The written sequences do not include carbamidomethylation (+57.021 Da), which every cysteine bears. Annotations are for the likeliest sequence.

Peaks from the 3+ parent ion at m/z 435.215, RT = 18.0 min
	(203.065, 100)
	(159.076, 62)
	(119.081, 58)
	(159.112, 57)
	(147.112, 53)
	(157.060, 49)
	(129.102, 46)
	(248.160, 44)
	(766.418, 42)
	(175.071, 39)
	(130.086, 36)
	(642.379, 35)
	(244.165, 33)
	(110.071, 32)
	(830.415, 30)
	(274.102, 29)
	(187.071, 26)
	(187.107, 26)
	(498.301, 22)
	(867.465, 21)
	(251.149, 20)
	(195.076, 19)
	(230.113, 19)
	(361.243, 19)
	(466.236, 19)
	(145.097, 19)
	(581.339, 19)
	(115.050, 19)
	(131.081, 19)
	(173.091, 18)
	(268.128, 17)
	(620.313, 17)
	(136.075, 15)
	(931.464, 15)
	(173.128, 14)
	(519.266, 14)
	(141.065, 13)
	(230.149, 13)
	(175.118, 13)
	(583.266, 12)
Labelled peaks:
147.112  y1
248.160  y2
361.243  y3
498.301  y4
830.415  y7
931.464  y8
466.236  y8++
187.107  b2
129.102  y1-H2O
130.086  y1-NH3
230.149  y2-H2O
581.339  y5-CH4SO
766.418  y7-CH4SO
867.465  y8-CH4SO
159.112  a2
230.113  int(ATG)
274.102  int(SDA)
110.071  imm. H
Top candidate: VSDATGQM[Oxidation]HLTK
Match confidence: almost certain, 99%
Mods: oxidation on M8 | Elemental formula: C53H90N16O20S | Theoretical neutral mass: 1302.6238 Da | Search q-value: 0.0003 | Protein: Macrophage-capping protein (CAPG, A0A3Q2H7R9) | Position in protein: 360-371 | Taxon: Equus caballus | Measured neutral mass: 1302.623 Da | Residues whose order the peaks leave open: V1-S2, D3-A4, G6-M8

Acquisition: Sample origin: Equus caballus. Synovial fluid from horses with varying osteoarthritis severity was analysed by label-free proteomics, both native and after ProteoMiner depletion. The study aims to find protein markers that stratify osteoarthritis severity. Synovial fluid treated with hyaluronidase and filtered; native or ProteoMiner-depleted; trypsin (plus Lys-C for depleted) digestion; nanoLC Q Exactive, 60, 90 or 120 min gradients. Sample conditions: material: synovial fluid; extract: ProteoMiner depleted. Proteolytic enzyme: trypsin. Source instrument: Q Exactive.